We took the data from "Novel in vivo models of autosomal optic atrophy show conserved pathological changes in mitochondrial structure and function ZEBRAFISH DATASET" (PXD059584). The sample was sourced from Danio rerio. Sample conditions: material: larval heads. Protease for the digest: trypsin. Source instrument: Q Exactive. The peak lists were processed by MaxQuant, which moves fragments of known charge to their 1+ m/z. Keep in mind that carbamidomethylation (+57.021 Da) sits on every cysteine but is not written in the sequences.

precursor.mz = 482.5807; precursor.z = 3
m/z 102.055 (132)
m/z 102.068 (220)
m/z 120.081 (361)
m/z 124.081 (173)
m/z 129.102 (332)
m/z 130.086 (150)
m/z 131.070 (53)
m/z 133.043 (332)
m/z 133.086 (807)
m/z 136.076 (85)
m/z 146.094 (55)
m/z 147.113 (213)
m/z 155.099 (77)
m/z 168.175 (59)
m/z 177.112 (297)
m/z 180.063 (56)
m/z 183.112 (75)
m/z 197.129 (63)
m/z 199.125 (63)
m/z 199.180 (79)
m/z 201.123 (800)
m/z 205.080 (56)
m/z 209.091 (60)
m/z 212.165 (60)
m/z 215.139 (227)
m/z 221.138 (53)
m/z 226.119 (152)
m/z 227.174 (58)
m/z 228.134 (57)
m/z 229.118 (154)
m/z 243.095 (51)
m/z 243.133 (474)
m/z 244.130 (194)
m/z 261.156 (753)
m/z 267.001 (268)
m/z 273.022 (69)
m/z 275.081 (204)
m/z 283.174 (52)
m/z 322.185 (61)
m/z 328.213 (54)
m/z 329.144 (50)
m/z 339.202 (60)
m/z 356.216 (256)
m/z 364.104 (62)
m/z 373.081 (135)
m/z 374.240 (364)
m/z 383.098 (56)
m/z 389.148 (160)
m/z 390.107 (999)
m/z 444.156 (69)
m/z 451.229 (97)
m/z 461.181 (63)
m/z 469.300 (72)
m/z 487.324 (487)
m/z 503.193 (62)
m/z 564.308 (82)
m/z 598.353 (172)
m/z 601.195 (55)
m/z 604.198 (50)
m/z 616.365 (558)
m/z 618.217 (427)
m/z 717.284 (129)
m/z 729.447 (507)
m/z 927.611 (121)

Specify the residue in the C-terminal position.
Lysine (K)

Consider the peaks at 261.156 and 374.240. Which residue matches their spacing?
Difference 113.084, in line with leucine or isoleucine (L/I) (residue mass 113.084).

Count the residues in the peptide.
The peptide has 12 residues.

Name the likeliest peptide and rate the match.
DICNDVLELLNK, probability 0.99

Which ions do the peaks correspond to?
147.113 -> y1, 261.156 -> y2, 374.240 -> y3, 487.324 -> y4, 616.365 -> y5, 729.447 -> y6, 229.118 -> b2, 389.148 -> b3, 503.193 -> b4, 618.217 -> b5, 717.284 -> b6, 129.102 -> y1-H2O, 130.086 -> y1-NH3, 244.130 -> y2-NH3, 598.353 -> y5-H2O, 601.195 -> b5-NH3, 201.123 -> a2, 199.180 -> int(LL-CO), 215.139 -> int(LE-CO), 227.174 -> int(LL), 228.134 -> int(LN), 243.133 -> int(LE), 275.081 -> int(CN), 329.144 -> int(NDV), 356.216 -> int(LEL), 390.107 -> int(CND), 469.300 -> int(LELL), 102.055 -> E immonium, 133.043 -> C(cam) immonium

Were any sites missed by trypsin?
No missed cleavages.

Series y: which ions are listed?
y1, y2, y3, y4, y5 and y6.